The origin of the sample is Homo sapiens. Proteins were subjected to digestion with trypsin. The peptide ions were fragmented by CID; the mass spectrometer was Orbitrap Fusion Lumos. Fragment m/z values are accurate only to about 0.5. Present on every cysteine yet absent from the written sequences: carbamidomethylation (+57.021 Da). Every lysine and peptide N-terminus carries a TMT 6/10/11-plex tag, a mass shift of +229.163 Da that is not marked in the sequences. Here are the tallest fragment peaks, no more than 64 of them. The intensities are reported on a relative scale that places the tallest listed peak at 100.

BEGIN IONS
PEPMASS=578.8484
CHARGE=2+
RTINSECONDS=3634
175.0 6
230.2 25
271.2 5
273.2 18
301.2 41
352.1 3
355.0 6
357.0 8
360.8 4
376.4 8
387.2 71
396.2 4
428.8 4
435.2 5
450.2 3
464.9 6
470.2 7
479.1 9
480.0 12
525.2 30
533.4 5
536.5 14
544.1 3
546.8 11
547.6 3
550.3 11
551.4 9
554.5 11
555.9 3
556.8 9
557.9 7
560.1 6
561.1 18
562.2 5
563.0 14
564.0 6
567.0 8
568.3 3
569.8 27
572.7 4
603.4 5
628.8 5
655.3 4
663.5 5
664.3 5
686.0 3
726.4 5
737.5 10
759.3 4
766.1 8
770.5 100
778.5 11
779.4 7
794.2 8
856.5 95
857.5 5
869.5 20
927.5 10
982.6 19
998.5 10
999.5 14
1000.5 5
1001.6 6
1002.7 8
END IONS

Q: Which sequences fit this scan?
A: APGVTDVLR
Certainty: near certain, 99%

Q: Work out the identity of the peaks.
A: 175.0 -> y1; 271.2 -> y2-NH3; 273.2 -> a1; 301.2 -> b1; 387.2 -> y3; 428.8 -> y8++; 554.5 -> b4; 569.8 -> precursor-H2O++; 603.4 -> y5; 655.3 -> b5; 759.3 -> y7; 770.5 -> b6; 856.5 -> y8; 857.5 -> y8 13C; 869.5 -> b7; 982.6 -> b8